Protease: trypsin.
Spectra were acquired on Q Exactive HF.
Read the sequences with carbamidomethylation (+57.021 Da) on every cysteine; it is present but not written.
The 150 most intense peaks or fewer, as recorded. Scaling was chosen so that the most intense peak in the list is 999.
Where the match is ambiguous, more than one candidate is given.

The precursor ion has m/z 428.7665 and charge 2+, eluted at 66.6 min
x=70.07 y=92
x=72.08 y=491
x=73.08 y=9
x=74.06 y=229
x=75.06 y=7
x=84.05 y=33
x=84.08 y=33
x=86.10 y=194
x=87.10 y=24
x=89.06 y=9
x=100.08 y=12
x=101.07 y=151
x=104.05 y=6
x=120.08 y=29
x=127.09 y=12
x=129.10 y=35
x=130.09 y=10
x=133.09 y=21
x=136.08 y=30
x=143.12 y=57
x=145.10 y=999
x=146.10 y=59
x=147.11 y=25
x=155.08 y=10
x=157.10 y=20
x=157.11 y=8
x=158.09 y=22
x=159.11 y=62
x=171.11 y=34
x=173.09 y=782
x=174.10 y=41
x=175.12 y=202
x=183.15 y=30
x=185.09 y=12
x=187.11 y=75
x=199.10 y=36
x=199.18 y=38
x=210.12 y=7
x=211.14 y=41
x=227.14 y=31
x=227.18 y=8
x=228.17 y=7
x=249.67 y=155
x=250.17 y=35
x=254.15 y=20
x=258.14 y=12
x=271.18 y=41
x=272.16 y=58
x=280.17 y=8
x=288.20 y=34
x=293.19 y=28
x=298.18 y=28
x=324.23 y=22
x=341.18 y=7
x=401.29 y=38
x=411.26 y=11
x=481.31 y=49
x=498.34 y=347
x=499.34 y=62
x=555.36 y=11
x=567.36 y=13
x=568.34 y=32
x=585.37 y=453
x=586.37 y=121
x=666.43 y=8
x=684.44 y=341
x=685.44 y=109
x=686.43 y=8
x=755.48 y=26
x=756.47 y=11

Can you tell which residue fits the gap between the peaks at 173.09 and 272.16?
The peaks are 99.07 apart, matching valine (V) with residue mass 99.07.

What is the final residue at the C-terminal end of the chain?
R = arginine.

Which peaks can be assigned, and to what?
y1 (175.12); y2 (288.20); y3 (401.29); y4 (498.34); y4²⁺ (249.67); y5 (585.37); y5²⁺ (293.19); y6 (684.44); y7 (755.48); b2 (173.09); b3 (272.16); y1-H2O (157.11); y1-NH3 (158.09); y2-NH3 (271.18); y4-NH3 (481.31); y5-H2O (567.36); y5-NH3 (568.34); y6-H2O (666.43); b2-H2O (155.08); b3-H2O (254.15); b4-H2O (341.18); a1 (74.06); a2 (145.10); internal AV-CO (143.12); internal SP-CO (157.10); internal VS-CO (159.11); internal AV (171.11); internal PL-CO (183.15); internal SP (185.09); internal VS (187.11); internal LL-CO (199.18); internal PL (211.14); internal LL (227.18); internal AVS (258.14); internal SPL-H2O (280.17); internal SPL (298.18); internal PLL (324.23); internal SPLL (411.26); P immonium (70.07); V immonium (72.08); L/I immonium (86.10); V immonium M+1 (73.08); a1 M+1 (75.06); L/I immonium M+1 (87.10); a2 M+1 (146.10); b2 M+1 (174.10); y4²⁺ M+1 (250.17); y4 M+1 (499.34); y5 M+1 (586.37); y6 M+1 (685.44); y7 M+1 (756.47)

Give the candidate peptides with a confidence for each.
TAVSPLLR
Estimated confidence: 0.99